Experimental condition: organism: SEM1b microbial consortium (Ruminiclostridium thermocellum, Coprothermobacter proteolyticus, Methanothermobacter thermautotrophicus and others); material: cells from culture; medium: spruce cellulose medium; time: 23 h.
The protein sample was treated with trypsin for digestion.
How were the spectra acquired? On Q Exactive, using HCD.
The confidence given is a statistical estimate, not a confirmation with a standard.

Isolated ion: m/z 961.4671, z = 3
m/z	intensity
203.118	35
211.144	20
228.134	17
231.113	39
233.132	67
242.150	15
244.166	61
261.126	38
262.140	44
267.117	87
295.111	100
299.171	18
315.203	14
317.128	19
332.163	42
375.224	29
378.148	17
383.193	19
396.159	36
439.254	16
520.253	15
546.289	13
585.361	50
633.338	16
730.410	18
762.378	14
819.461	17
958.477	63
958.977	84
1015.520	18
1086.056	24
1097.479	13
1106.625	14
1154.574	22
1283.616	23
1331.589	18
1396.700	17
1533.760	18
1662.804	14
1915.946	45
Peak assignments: {"y2 +DK": 262.140, "y3 +I": 375.224, "y5 +PL": 585.361, "y7 +FS": 819.461, "y10 +GYD": 1154.574, "y11 +E": 1283.616, "y12 +L": 1396.700, "y13 +H": 1533.760, "y14 +E": 1662.804, "y17 +PGV": 1915.946, "y17++": 958.477, "y20++ +AAL": 1086.056, "b2 +M(+15.99)F": 295.111, "b3 +T": 396.159, "b2-CH4SO": 231.113, "b3-CH4SO": 332.163, "b3-H2O": 378.148, "a2": 267.117, "internal LP": 211.144, "internal GVA": 228.134, "internal VAA": 242.150, "internal GVAA": 299.171, "internal C(+57.02)GV": 317.128, "internal PGVE": 383.193, "internal PLID": 439.254, "internal PGVEH": 520.253, "internal PGVEHL": 633.338, "y17++ iso1": 958.977}
Peptide: M(+15.99)FTC(+57.02)GVAALPGVEHLEGYDFSPLIDK, probability 99%
Calculated monoisotopic mass: 2881.3667 Da
Error: +4.4 ppm
Bond coverage: 13 of 25
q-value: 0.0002
Protein's organism: Methanothermobacter thermautotrophicus
Observed mass: 2881.379 Da
Stretches of unproven order: M1-F2, C4-V6, A7-L9, P10-V12, G17-D19, F20-S21, P22-L23, D25-K26